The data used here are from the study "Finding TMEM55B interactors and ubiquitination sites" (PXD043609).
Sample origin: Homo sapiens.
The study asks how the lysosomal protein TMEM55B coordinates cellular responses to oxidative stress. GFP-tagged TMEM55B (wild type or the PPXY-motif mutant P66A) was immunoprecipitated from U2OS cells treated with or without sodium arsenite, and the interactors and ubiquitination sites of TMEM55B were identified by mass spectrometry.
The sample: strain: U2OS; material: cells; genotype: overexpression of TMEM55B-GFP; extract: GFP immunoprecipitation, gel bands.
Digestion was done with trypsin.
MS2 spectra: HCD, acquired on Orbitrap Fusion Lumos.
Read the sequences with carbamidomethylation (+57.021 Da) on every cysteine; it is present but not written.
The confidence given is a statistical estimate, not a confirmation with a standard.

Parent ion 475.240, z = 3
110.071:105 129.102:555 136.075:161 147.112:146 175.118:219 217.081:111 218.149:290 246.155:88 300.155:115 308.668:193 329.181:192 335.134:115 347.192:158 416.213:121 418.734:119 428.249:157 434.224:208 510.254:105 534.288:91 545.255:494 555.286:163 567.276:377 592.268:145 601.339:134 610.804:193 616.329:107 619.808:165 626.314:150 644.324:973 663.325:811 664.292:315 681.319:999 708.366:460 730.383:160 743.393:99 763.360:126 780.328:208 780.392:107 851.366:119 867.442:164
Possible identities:
1. TDKAEVVNGYEAK [very high, 99%]
Formula: C61H98N16O23
Share of listed intensity explained: 61%
Protein match: Ankyrin repeat domain-containing protein 13A (ANKRD13A, Q8IZ07)
Position in protein: 255-267
Neutral mass: 1422.698 Da
Residues the ladder does not order: T1-D2, K3-A4
Ion assignments:
110.071 105 ?
129.102 555 y1-H2O
136.075 161 Y immonium
147.112 146 y1
175.118 219 ?
217.081 111 b2
218.149 290 y2
246.155 88 ?
300.155 115 internal AEV
308.668 193 ?
329.181 192 y3-H2O
335.134 115 internal NGY
347.192 158 y3
416.213 121 b4
418.734 119 ?
428.249 157 internal KAEV
434.224 208 ?
510.254 105 y4
534.288 91 ?
545.255 494 b5
555.286 163 ?
567.276 377 y5
592.268 145 ?
601.339 134 ?
610.804 193 ?
616.329 107 a6
619.808 165 ?
626.314 150 b6-H2O
644.324 973 b6
663.325 811 ?
664.292 315 y6-NH3
681.319 999 y6
708.366 460 ?
730.383 160 ?
743.393 99 b7
763.360 126 y7-NH3
780.328 208 ?
780.392 107 y7
851.366 119 ?
867.442 164 ?